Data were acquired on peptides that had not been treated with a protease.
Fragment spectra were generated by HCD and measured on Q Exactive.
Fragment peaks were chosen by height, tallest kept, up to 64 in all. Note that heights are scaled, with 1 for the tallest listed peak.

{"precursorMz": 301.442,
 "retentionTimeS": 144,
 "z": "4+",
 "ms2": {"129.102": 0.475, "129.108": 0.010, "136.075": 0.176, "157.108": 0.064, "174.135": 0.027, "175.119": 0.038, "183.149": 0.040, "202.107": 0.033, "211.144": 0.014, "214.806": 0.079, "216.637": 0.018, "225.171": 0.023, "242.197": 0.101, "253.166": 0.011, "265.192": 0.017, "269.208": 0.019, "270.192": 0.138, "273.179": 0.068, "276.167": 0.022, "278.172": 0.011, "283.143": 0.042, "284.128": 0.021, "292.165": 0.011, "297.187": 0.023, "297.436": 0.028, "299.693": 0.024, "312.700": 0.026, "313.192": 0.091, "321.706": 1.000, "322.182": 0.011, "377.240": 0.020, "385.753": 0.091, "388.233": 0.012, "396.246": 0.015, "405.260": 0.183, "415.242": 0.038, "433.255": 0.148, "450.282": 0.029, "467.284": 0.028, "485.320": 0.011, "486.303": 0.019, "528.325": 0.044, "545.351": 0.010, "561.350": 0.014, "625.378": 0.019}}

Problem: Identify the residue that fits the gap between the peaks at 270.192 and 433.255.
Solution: Peak-to-peak difference 163.063; matches tyrosine (Y), residue mass 163.063.

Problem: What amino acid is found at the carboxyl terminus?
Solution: Arginine (R)

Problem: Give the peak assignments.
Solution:
175.119 y1 +R
276.167 y2 +T
216.637 y3²⁺ +R
545.351 y4 +L
273.179 y4²⁺
321.706 y5²⁺ +P
214.806 y5³⁺
385.753 y6²⁺ +K
467.284 y7²⁺ +Y
270.192 b2 +RI
433.255 b3 +Y
561.350 b4 +K
157.108 y1-H2O
528.325 y4-NH3
625.378 y5-NH3
312.700 y5-H2O²⁺
313.192 y5-NH3²⁺
253.166 b2-NH3
415.242 b3-H2O
377.240 b6-H2O²⁺
242.197 a2
405.260 a3
297.187 parent-NH3⁴⁺
183.149 int PL-CO
211.144 int PL
292.165 int YK
136.075 imm. Y
297.436 parent-NH3⁴⁺ M+1

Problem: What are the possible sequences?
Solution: RIYKPLRTR, confident, 99%

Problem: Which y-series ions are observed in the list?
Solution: y1, y2, y3, y4, y5, y6 and y7.